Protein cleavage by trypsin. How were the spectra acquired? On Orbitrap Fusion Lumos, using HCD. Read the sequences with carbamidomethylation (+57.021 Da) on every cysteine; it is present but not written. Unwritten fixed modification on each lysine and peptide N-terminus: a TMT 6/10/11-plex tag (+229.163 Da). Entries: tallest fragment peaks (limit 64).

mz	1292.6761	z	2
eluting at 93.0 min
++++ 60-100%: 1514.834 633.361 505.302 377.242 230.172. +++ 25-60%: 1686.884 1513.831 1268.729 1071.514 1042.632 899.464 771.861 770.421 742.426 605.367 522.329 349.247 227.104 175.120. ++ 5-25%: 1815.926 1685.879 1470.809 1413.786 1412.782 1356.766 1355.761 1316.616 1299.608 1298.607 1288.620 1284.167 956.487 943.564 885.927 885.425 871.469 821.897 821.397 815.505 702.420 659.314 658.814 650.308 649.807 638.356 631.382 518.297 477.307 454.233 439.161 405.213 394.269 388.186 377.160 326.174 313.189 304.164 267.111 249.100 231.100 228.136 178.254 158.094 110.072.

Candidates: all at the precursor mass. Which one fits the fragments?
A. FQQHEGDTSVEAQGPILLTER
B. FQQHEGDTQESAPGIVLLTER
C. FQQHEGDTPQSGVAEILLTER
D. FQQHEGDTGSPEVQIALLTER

Option: D; peptide: FQQHEGDTGSPEVQIALLTER.

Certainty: confident, 99%
Matched peaks:
110.07: H immonium
158.09: y1-NH3
175.12: y1
227.10: int(PE)
228.14: int(VQ)
230.17: tag ion
231.10: int(TE)
249.10: int(HE-H2O)
267.11: int(HE)
304.16: y2
313.19: int(QIA)
326.17: int(PEV)
349.25: a1
377.24: b1
388.19: y3-NH3
405.21: y3
439.16: int(HEGD)
454.23: int(PEVQ)
477.31: a2
505.30: b2
518.30: y4
605.37: a3
631.38: y5
633.36: b3
638.36: int(PEVQIA)
649.81: b10-H2O 2+
650.31: b10-H2O 2+ isotope
658.81: b10 2+
659.31: b10 2+ isotope
702.42: y6
742.43: a4
770.42: b4
771.86: b12 2+
815.51: y7
821.40: b13 2+
821.90: b13 2+ isotope
871.47: a5
885.43: b14 2+
885.93: b14 2+ isotope
899.46: b5
943.56: y8
956.49: b6
1042.63: y9
1071.51: b7
1268.73: y11
1284.17: prec-NH3 2+
1288.62: a10
1298.61: b10-H2O
1299.61: b10-H2O isotope
1316.62: b10
1355.76: y12
1356.77: y12 isotope
1412.78: y13
1413.79: y13 isotope
1513.83: y14
1514.83: y14 isotope
1685.88: y16
1686.88: y16 isotope